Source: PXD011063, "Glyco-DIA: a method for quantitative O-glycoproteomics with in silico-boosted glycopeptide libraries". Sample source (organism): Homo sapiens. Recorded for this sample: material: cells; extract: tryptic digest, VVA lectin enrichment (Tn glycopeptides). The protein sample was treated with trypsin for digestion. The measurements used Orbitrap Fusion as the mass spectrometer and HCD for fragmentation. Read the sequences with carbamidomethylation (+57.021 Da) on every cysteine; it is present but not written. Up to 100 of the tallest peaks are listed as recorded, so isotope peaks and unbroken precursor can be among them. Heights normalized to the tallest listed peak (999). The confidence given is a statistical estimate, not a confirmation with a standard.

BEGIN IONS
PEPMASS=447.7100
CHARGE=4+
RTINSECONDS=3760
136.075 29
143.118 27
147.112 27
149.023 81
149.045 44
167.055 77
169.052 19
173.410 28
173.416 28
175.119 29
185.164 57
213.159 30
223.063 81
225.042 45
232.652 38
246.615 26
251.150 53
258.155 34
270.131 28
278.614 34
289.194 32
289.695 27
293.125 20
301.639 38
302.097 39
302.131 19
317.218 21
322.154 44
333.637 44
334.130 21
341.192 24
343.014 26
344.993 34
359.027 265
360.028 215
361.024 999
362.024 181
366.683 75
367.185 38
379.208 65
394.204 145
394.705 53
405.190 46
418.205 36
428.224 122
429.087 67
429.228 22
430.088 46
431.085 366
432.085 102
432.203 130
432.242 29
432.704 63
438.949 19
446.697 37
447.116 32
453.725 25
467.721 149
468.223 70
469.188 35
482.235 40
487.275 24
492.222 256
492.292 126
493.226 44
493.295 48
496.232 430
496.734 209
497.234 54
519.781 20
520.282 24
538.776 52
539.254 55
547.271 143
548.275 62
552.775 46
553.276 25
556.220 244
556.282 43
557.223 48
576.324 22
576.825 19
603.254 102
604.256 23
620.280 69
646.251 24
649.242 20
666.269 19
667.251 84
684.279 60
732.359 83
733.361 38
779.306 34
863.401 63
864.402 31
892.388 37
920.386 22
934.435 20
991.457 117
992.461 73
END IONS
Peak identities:
175.119 y(1) +R
322.154 y(2) +M(ox)
469.188 y(3) +M(ox)
556.220 y(4) +S
278.614 y(4)^2
684.279 y(5) +Q
213.159 b(2) +VL
487.275 b(4) +HH
732.359 b(7) +MGG
366.683 b(7)^2
863.401 b(8) +M
432.203 b(8)^2
934.435 b(9) +A
467.721 b(9)^2
991.457 b(10) +G
496.232 b(10)^2
552.775 b(11)^2 +L
258.155 y(2)-CH4SO
405.190 y(3)-CH4SO
492.222 y(4)-CH4SO
246.615 y(4)-CH4SO^2
620.280 y(5)-CH4SO
666.269 y(5)-H2O
667.251 y(5)-NH3
333.637 y(5)-H2O^2
334.130 y(5)-NH3^2
733.361 y(6)-CH4SO
992.461 y(9)-CH4SO
185.164 a(2)
367.185 b(7)^2 isotope
432.704 b(8)^2 isotope
468.223 b(9)^2 isotope
493.226 y(4)-CH4SO isotope
496.734 b(10)^2 isotope
497.234 b(10)^2 2nd isotope
553.276 b(11)^2 isotope
557.223 y(4) isotope
864.402 b(8) isotope
Putative peptide: VLHHMGGMAGLQSM(ox)M(ox)R
Certainty: 0.99
Not ruled out: none found
Calculated monoisotopic mass: 1786.8099 Da
Precursor mass error: +0.5 ppm
Intensity explained: 39%
Cleavages seen: 11 of 15
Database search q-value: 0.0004
From protein: Signal recognition particle subunit SRP54 (SRP54, P61011)
Protein positions: 470-485
Residues whose order the peaks leave open: V1-L2, M5-G7